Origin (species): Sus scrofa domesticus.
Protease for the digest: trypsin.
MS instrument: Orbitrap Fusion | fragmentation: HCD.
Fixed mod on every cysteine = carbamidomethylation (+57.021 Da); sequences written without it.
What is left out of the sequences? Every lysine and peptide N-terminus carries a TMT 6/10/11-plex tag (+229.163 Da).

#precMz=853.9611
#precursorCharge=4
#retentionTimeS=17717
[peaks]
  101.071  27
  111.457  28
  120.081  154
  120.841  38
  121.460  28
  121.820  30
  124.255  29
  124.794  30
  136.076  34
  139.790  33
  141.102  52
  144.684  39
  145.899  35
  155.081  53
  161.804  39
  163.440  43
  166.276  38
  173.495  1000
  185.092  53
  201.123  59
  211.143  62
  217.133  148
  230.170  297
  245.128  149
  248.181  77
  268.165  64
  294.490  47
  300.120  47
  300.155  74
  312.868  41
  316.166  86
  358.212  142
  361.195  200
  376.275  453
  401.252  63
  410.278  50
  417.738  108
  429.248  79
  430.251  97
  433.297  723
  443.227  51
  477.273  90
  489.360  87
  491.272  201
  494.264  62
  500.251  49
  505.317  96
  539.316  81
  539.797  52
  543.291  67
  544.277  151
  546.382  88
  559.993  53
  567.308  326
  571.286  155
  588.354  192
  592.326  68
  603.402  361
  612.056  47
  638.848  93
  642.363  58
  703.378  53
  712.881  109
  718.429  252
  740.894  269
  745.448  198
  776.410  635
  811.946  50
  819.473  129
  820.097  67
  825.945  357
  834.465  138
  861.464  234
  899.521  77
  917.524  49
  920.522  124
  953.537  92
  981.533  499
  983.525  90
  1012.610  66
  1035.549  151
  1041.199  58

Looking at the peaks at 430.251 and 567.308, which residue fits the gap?
The separation is 137.057, consistent with histidine (H) at residue mass 137.059.

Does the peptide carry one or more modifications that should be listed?
None to report.

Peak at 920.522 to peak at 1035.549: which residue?
The gap equals 115.027 and corresponds to aspartate (D), which has a residue mass of 115.027.

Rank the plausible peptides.
- EAHPGLFPPTFGAVAPFLADLDTTDGLGK, probability 99%

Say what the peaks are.
433.297 (y2+) | 776.410 (b13++) | 981.533 (b7+) | 376.275 (y1+) | 603.402 (y4+) | 825.945 (b14++) | 567.308 (b3+) | 230.170 (cleaved tag) | 740.894 (b12++) | 718.429 (y5+) | 861.464 (b15++) | 491.272 (b7++) | 361.195 (b5++) | 571.286 (internal-PPTFGA) | 120.081 (imm. F) | 544.277 (internal-PFLAD) | 1035.549 (y8+) | 245.128 (internal-FP) | 217.133 (internal-FP-CO) | 358.212 (internal-LFP) | 834.465 (b6+) | 819.473 (y6+) | 920.522 (y7+) | 417.738 (b6++) | 430.251 (b2+) | 638.848 (b10++) | 953.537 (a7+) | 983.525 (b17++) | 546.382 (y3+) | 316.166 (internal-APF) | 539.316 (a3+) | 429.248 (internal-APFL) | 300.155 (internal-LAD) | 268.165 (internal-PGL) | 703.378 (b5-H2O+) | 155.081 (internal-PG) | 539.797 (b8++) | 443.227 (internal-FPPT) | 500.251 (internal-PPTFG)